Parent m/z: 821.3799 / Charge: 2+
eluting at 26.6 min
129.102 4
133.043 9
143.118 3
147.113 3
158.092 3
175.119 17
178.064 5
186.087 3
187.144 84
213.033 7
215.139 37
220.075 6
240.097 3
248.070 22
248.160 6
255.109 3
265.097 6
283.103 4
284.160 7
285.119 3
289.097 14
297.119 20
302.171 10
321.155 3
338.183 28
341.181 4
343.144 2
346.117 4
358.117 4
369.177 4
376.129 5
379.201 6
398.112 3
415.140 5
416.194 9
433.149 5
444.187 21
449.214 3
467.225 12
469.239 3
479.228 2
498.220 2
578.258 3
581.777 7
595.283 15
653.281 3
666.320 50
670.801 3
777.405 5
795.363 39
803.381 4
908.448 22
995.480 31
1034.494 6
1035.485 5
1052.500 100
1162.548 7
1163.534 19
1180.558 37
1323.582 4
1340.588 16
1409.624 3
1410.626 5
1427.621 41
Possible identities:
1) TLSC(+57.02)QGSLEAQEYR | very strong
Modified residues: carbamidomethylation on C4
Calculated mass: 1640.7464 Da
Share of listed intensity explained: 84%
Bonds covered: 12 of 13
Order not fixed by the main ion series: T1-L2
Peak labels:
m/z 133.043: imm(C(cam))
m/z 158.092: y1-NH3
m/z 175.119: y1
m/z 186.087: int QG
m/z 187.144: a2
m/z 215.139: b2
m/z 220.075: int SC(+57.02)-CO
m/z 248.070: int SC(+57.02)
m/z 284.160: b3-H2O
m/z 289.097: int C(+57.02)Q
m/z 302.171: b3
m/z 321.155: y2-NH3
m/z 338.183: y2
m/z 346.117: int C(+57.02)QG
m/z 358.117: int SC(+57.02)Q-H2O
m/z 376.129: int SC(+57.02)Q
m/z 433.149: int SC(+57.02)QG
m/z 444.187: b4-H2O
m/z 449.214: y3-H2O
m/z 467.225: y3
m/z 578.258: y4-NH3
m/z 581.777: y10-H2O++
m/z 595.283: y4
m/z 666.320: y5
m/z 670.801: y11++
m/z 795.363: y6
m/z 908.448: y7
m/z 995.480: y8
m/z 1034.494: y9-H2O
m/z 1052.500: y9
m/z 1162.548: y10-H2O
m/z 1163.534: y10-NH3
m/z 1180.558: y10
m/z 1340.588: y11
m/z 1409.624: y12-H2O
m/z 1410.626: y12-H2O M+1
m/z 1427.621: y12

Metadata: The origin of the sample is Homo sapiens. Experimental condition: clinical group: histologically normal; time: adult; material: monocytes; extract: basic reversed-phase peptide fractionation; method: basic reversed-phase fractionation, LTQ Orbitrap Elite; fraction: 26. Fragmentation type: HCD.